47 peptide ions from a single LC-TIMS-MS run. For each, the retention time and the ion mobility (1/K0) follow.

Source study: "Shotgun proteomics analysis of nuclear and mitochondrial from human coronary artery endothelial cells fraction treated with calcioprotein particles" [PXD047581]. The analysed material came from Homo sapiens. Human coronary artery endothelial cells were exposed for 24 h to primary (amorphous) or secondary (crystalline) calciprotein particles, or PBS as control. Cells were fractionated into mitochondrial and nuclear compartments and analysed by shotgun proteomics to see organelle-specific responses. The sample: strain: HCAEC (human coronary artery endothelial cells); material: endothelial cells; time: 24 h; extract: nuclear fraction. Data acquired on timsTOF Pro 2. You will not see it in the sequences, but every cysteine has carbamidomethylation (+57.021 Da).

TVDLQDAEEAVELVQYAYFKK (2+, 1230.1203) RT 50.8 min; 1/K0 = 1.360
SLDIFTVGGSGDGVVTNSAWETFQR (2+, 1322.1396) RT 49.2 min; 1/K0 = 1.335
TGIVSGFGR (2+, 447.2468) RT 18.4 min; 1/K0 = 0.771
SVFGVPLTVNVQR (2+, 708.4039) RT 40.1 min; 1/K0 = 0.995
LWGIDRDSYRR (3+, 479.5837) RT 16.8 min; 1/K0 = 0.779
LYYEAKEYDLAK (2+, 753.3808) RT 20.0 min; 1/K0 = 1.090
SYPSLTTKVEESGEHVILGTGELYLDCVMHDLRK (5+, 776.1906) RT 50.3 min; 1/K0 = 0.980
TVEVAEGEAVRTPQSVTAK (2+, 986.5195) RT 17.9 min; 1/K0 = 1.230
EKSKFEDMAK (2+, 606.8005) RT 7.9 min; 1/K0 = 0.924
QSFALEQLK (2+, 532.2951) RT 24.7 min; 1/K0 = 0.859
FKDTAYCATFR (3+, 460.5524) RT 15.5 min; 1/K0 = 0.753
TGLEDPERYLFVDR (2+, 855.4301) RT 36.5 min; 1/K0 = 1.090
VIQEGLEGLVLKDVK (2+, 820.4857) RT 35.9 min; 1/K0 = 1.156
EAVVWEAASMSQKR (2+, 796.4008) RT 21.4 min; 1/K0 = 1.103
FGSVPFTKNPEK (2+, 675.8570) RT 16.8 min; 1/K0 = 0.975
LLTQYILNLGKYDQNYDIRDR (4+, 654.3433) RT 42.0 min; 1/K0 = 0.884
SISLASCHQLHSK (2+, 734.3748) RT 9.8 min; 1/K0 = 1.040
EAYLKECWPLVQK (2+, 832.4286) RT 30.2 min; 1/K0 = 1.114
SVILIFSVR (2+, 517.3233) RT 42.6 min; 1/K0 = 0.869
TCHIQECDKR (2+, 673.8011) RT 6.5 min; 1/K0 = 0.942
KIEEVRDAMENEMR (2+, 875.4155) RT 17.0 min; 1/K0 = 1.097
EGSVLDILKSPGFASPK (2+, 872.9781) RT 42.2 min; 1/K0 = 1.168
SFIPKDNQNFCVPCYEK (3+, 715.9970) RT 28.6 min; 1/K0 = 0.876
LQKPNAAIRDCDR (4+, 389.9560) RT 8.4 min; 1/K0 = 0.767
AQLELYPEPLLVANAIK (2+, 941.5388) RT 49.3 min; 1/K0 = 1.201
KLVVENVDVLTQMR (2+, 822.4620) RT 33.7 min; 1/K0 = 1.085
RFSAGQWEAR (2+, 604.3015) RT 12.5 min; 1/K0 = 0.925
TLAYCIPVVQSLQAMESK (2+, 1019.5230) RT 47.8 min; 1/K0 = 1.193
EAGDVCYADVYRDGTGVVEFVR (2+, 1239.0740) RT 39.4 min; 1/K0 = 1.274
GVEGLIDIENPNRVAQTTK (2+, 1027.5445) RT 30.8 min; 1/K0 = 1.192
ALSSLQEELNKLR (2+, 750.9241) RT 31.8 min; 1/K0 = 1.073
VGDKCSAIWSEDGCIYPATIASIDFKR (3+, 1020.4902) RT 42.2 min; 1/K0 = 1.176
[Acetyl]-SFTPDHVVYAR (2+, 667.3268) RT 25.1 min; 1/K0 = 0.983
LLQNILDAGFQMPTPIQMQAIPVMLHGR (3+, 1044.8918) RT 52.4 min; 1/K0 = 1.083
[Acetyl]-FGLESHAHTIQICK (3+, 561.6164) RT 26.1 min; 1/K0 = 0.827
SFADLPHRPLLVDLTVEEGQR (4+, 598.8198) RT 39.9 min; 1/K0 = 0.878
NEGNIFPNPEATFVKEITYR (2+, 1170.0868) RT 44.5 min; 1/K0 = 1.255
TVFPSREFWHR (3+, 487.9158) RT 21.7 min; 1/K0 = 0.757
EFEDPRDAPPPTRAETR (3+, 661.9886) RT 12.7 min; 1/K0 = 0.855
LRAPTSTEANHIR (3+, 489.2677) RT 9.0 min; 1/K0 = 0.830
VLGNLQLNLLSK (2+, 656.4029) RT 41.1 min; 1/K0 = 0.977
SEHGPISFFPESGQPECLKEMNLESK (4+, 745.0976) RT 37.1 min; 1/K0 = 0.988
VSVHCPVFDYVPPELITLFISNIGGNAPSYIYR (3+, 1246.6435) RT 54.4 min; 1/K0 = 1.144
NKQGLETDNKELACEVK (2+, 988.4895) RT 11.8 min; 1/K0 = 1.137
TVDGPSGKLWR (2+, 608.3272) RT 15.0 min; 1/K0 = 0.936
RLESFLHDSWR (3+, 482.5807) RT 22.6 min; 1/K0 = 0.825
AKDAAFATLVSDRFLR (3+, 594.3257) RT 34.0 min; 1/K0 = 0.883